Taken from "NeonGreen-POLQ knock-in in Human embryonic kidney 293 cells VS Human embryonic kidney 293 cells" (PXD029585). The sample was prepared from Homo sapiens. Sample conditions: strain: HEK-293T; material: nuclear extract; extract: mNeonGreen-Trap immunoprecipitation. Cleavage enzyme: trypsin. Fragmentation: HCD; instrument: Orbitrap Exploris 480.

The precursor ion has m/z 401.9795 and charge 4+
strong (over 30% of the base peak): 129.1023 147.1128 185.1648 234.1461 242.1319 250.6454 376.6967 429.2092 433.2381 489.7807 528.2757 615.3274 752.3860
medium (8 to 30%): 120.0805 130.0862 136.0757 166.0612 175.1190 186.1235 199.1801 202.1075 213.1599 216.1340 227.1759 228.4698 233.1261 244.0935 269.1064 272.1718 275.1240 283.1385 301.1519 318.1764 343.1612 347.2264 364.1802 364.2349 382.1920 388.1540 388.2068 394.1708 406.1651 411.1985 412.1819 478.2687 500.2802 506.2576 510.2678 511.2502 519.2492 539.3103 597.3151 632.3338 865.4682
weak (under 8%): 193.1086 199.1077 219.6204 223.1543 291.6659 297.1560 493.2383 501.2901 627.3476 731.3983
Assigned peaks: y1-H2O+ = 129.1023; y1-NH3+ = 130.0862; y1+ = 147.1128; internal VI-CO = 185.1648; b2+ = 186.1235; internal IL-CO = 199.1801; internal VI = 213.1599; y2-H2O+ = 216.1340; internal IL = 227.1759; y2+ = 234.1461; internal DQ = 244.0935; internal HM = 269.1064; internal HH = 275.1240; b3-H2O+ = 283.1385; b3+ = 301.1519; internal DQV = 343.1612; y3+ = 347.2264; internal ILH = 364.2349; y6++ = 376.6967; internal HML = 382.1920; internal LHH = 388.2068; internal HHM = 406.1651; b4-H2O+ = 411.1985; b4-NH3+ = 412.1819; b4+ = 429.2092; y7++ = 433.2381; y4+ = 478.2687; y8++ = 489.7807; a5+ = 500.2802; internal ILHH = 501.2901; b5-H2O+ = 510.2678; b5-NH3+ = 511.2502; internal LHHM = 519.2492; b5+ = 528.2757; y9++ = 539.3103; y5-H2O+ = 597.3151; y5+ = 615.3274; b6+ = 627.3476; y6+ = 752.3860; y7+ = 865.4682
Peptide call: GKDQVVILHHMLSK, 99%
Modifications: none
Molecular formula: C71H121N21O19S
Calculated mass: 1603.8868 Da
Mass error: +1.3 ppm
Share of listed intensity explained: 75%
Bond coverage: 12 of 13
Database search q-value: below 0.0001
Source protein: RNA cytidine acetyltransferase (NAT10, Q9H0A0)
Taxon: Homo sapiens
Neutral mass: 1603.889 Da
Residues the ladder does not order: G1-K2